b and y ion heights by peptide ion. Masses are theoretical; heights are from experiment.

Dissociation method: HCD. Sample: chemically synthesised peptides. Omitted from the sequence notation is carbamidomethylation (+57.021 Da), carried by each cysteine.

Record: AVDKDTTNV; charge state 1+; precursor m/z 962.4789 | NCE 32
529.26(1.00) b5;
630.31(0.62) b6;
792.37(0.43) y7;
731.36(0.34) b7;
677.35(0.21) y6;
286.14(0.21) b3;
171.11(0.20) b2;
845.40(0.17) b8;
414.23(0.15) b4

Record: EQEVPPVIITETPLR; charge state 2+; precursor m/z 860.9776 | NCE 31
1235.74(1.00) y11;
618.37(0.75) y11^2+;
387.15(0.20) b3;
1138.68(0.10) y10;
258.11(0.09) b2;
942.56(0.08) y8;
829.48(0.08) y7;
716.39(0.06) y6;
1463.85(0.05) y13;
1334.80(0.04) y12;
486.30(0.04) y4;
569.85(0.03) y10^2+;
486.22(0.02) b4;
1041.63(0.02) y9;
385.26(0.02) y3;
175.12(0.02) y1;
615.35(0.01) y5;
892.48(0.01) b8;
779.39(0.01) b7;
583.27(0.01) b5;
1005.56(0.01) b9;
732.43(0.01) y13^2+

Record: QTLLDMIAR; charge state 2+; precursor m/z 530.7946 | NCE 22
605.31(1.00) y5;
718.39(0.46) y6;
831.48(0.38) y7;
490.28(0.37) y4;
246.16(0.24) y2;
230.11(0.22) b2;
359.24(0.22) y3;
416.24(0.12) y7^2+;
175.12(0.10) y1;
343.20(0.08) b3;
359.70(0.08) y6^2+;
932.52(0.05) y8;
456.28(0.04) b4;
571.31(0.02) b5;
466.77(0.01) y8^2+

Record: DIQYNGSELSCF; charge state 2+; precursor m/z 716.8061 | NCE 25
326.12(1.00) y2;
166.09(0.87) y1;
357.18(0.65) b3;
413.15(0.34) y3;
229.12(0.32) b2;
907.38(0.18) b8;
520.24(0.17) b4;
1020.46(0.14) b9;
526.23(0.13) y4;
691.30(0.12) b6;
913.37(0.11) y8;
1076.44(0.09) y9;
799.33(0.07) y7

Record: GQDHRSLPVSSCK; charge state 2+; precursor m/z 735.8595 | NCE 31
585.81(1.00) y10^2+;
794.39(0.35) b7;
481.21(0.32) y4;
677.33(0.30) y6;
990.51(0.24) b9;
394.18(0.21) y3;
307.14(0.20) y2;
1077.54(0.14) b10;
877.44(0.14) y8;
539.28(0.11) b10^2+;
446.23(0.11) b8^2+;
147.11(0.10) y1;
438.17(0.09) b4

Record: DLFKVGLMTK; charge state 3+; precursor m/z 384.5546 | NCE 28
648.37(1.00) y6;
462.27(0.61) y8^2+;
549.31(0.41) y5;
388.74(0.28) y7^2+;
379.20(0.25) y3;
248.16(0.24) y2;
147.11(0.15) y1;
229.12(0.14) b2;
776.47(0.11) y7;
492.29(0.06) y4;
660.37(0.05) b6;
518.81(0.02) y9^2+;
190.10(0.02) y3^2+;
376.19(0.01) b3;
246.65(0.01) y4^2+;
603.35(0.01) b5;
773.46(0.01) b7;
275.16(0.01) y5^2+

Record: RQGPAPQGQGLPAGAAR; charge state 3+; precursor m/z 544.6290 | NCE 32
542.30(1.00) y6;
510.28(0.42) b5;
271.66(0.25) y6^2+;
712.41(0.22) y8;
489.25(0.21) b10^2+;
977.49(0.18) b10;
897.49(0.12) y10;
735.39(0.09) b7;
445.25(0.07) y5;
1090.58(0.07) b11;
374.21(0.07) y4;
561.80(0.06) y12^2+;
545.79(0.05) b11^2+;
792.41(0.05) b8;
396.71(0.04) b8^2+;
460.74(0.04) b9^2+;
840.47(0.03) y9;
175.12(0.03) y1;
368.20(0.03) b7^2+;
655.39(0.03) y7;
304.17(0.02) b6^2+;
920.47(0.02) b9;
328.20(0.02) y7^2+;
285.17(0.02) b2;
342.19(0.01) b3;
1025.55(0.01) y11;
255.64(0.01) b5^2+;
439.24(0.01) b4

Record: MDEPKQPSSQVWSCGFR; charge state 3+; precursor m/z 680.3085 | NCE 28
812.35(1.00) y6;
626.27(0.56) y5;
911.42(0.29) y7;
247.07(0.25) b2;
832.40(0.22) y14^2+;
376.12(0.18) b3;
729.32(0.14) b6;
539.24(0.13) y4;
1128.50(0.13) b10;
564.75(0.12) b10^2+;
954.44(0.10) y16^2+;
614.29(0.10) b11^2+;
406.68(0.09) y6^2+;
1227.57(0.09) b11;
379.21(0.07) y3;
1310.59(0.07) y11;
913.41(0.06) b8;
1000.44(0.06) b9;
1126.51(0.06) y9;
457.21(0.05) b8^2+;
1039.48(0.05) y8;
655.80(0.04) y11^2+;
500.72(0.04) b9^2+;
896.93(0.04) y15^2+;
175.12(0.04) y1;
707.33(0.03) b12^2+;
456.21(0.03) y7^2+;
601.27(0.02) b5;
783.88(0.02) y13^2+;
719.83(0.01) y12^2+;
322.19(0.01) y2;
313.64(0.01) y5^2+

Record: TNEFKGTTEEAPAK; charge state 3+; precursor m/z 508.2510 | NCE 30
147.11(1.00) y1;
315.20(0.71) y3;
589.81(0.62) y11^2+;
903.44(0.58) y9;
515.28(0.56) y5;
711.35(0.54) y13^2+;
516.27(0.48) y10^2+;
654.33(0.46) y12^2+;
216.10(0.45) b2;
644.33(0.44) y6;
386.24(0.38) y4;
745.37(0.27) y7;
846.42(0.21) y8

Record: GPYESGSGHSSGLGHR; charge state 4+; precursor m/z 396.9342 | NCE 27
569.77(1.00) y12^2+;
369.20(0.46) y3;
155.08(0.35) b2;
526.26(0.33) y11^2+;
634.29(0.26) y13^2+;
713.37(0.24) y7;
497.74(0.14) y10^2+;
454.23(0.14) y9^2+;
175.12(0.14) y1;
626.34(0.13) y6;
425.72(0.12) y8^2+;
539.30(0.11) y5;
380.18(0.10) y12^3+;
185.10(0.10) y3^2+;
312.18(0.08) y2;
351.17(0.06) y11^3+;
318.14(0.06) b3;
156.59(0.06) y2^2+;
357.19(0.06) y7^2+;
523.71(0.05) b11^2+;
477.55(0.05) y14^3+;
482.28(0.05) y4;
284.15(0.04) y8^3+;
270.16(0.03) y5^2+;
332.17(0.03) y10^3+;
313.67(0.03) y6^2+;
552.22(0.02) b12^2+;
241.65(0.02) y4^2+;
850.43(0.02) y8;
534.22(0.02) b5;
303.15(0.02) y9^3+;
907.45(0.01) y9;
509.90(0.01) y15^3+;
591.24(0.01) b6

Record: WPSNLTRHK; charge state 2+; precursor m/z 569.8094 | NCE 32
476.77(1.00) y8^2+;
855.48(0.60) y7;
952.53(0.55) y8;
768.45(0.26) y6;
147.11(0.23) y1;
541.32(0.19) y4;
654.40(0.13) y5;
428.24(0.11) y7^2+;
284.14(0.09) b2;
371.17(0.08) b3;
284.17(0.08) y2;
496.76(0.05) b8^2+;
440.27(0.04) y3;
384.73(0.03) y6^2+;
598.30(0.01) b5;
485.21(0.01) b4;
327.71(0.01) y5^2+

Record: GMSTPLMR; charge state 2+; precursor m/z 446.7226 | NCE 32
704.38(1.00) y6;
516.30(0.88) y4;
175.12(0.46) y1;
258.65(0.26) y4^2+;
189.07(0.22) b2;
617.34(0.17) y5;
419.24(0.09) y3;
306.16(0.08) y2;
276.10(0.02) b3